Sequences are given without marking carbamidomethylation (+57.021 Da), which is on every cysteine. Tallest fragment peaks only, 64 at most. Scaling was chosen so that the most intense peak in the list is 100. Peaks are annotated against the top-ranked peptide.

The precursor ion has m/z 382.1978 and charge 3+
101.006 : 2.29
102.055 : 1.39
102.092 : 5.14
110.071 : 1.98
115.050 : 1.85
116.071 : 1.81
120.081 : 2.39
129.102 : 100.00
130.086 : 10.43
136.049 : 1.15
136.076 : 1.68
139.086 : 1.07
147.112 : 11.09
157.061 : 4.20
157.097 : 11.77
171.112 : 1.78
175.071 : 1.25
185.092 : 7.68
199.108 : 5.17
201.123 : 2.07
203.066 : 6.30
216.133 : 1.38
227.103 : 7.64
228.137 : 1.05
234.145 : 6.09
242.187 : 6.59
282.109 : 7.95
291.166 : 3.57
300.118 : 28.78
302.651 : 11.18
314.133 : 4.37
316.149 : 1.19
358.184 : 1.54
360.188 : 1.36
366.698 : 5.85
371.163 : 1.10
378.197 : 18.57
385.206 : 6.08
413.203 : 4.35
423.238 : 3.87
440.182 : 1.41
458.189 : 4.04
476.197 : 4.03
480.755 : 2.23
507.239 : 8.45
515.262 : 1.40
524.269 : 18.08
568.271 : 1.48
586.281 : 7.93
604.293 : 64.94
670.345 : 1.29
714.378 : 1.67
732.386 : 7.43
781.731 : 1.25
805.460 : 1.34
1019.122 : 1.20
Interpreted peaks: 147.112 = y1 | 234.145 = y2 | 291.166 = y3 | 378.197 = y4 | 507.239 = y5 | 604.293 = y6 | 302.651 = y6++ | 732.386 = y7 | 366.698 = y7++ | 423.238 = y8++ | 480.755 = y9++ | 524.269 = y10++ | 185.092 = b2 | 300.118 = b3 | 413.203 = b4 | 129.102 = y1-H2O | 130.086 = y1-NH3 | 216.133 = y2-H2O | 360.188 = y4-H2O | 586.281 = y6-H2O | 714.378 = y7-H2O | 358.184 = y7-NH3++ | 515.262 = y10-H2O++ | 282.109 = b3-H2O | 157.097 = a2 | 385.206 = a4 | 175.071 = internal SD-CO | 199.108 = internal PE-CO | 203.066 = internal SD | 227.103 = internal PE | 242.187 = internal LK | 314.133 = internal PES | 316.149 = internal SDL | 458.189 = internal PESGS | 102.055 = imm. E
Peptide: PSDLKPESGSK
ID confidence: highly likely, 90%
Next best: none in contention
Modified residues: none
Formula: C48H81N13O19
Monoisotopic mass: 1143.5772 Da
Order not shown by the fragments: none

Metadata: The sample material stems from Homo sapiens. Conditions of this sample: method: Q Exactive, LC-MS/MS. The data were collected using HCD fragmentation.